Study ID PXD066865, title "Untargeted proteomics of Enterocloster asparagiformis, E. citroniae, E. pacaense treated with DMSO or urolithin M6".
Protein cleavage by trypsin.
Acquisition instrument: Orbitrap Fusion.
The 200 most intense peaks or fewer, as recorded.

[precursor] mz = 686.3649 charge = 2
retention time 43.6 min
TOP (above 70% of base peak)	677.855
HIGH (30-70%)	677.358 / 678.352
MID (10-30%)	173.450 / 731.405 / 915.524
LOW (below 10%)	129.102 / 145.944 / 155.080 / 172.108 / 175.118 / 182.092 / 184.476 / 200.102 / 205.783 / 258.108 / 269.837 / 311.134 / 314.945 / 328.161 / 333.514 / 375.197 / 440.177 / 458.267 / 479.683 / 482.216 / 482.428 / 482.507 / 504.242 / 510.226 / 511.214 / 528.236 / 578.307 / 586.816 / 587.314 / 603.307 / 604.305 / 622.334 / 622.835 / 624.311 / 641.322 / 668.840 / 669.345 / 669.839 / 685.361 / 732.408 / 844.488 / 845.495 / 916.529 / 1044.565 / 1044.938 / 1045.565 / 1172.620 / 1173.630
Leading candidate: QAQEAIKVEAER (confidence 0.99)
Mods: none
Elemental formula: C57H98N18O21
Theoretical neutral mass: 1370.7154 Da
Mass error: -0.1 ppm
Backbone bonds with an ion: 10 of 11
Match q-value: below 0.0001
Organism: [Clostridium] asparagiforme
Neutral mass: 1370.715 Da
Order not shown by the fragments: A10-E11
Peak annotations:
175.118 → y1
375.197 → y3
504.242 → y4
603.307 → y5
731.405 → y6
844.488 → y7
915.524 → y8
458.267 → y8^2+
1044.565 → y9
1172.620 → y10
586.816 → y10^2+
622.334 → y11^2+
200.102 → b2
328.161 → b3
528.236 → b5
641.322 → b6
578.307 → y10-NH3^2+
182.092 → b2-H2O
311.134 → b3-NH3
440.177 → b4-NH3
510.226 → b5-H2O
511.214 → b5-NH3
172.108 → a2
677.358 → parent-H2O^2+
677.855 → parent-NH3^2+
258.108 → int. QE
587.314 → y10^2+ 13C
622.835 → y11^2+ 13C
678.352 → parent-NH3^2+ 13C
732.408 → y6 13C
845.495 → y7 13C
916.529 → y8 13C
1045.565 → y9 13C
1173.630 → y10 13C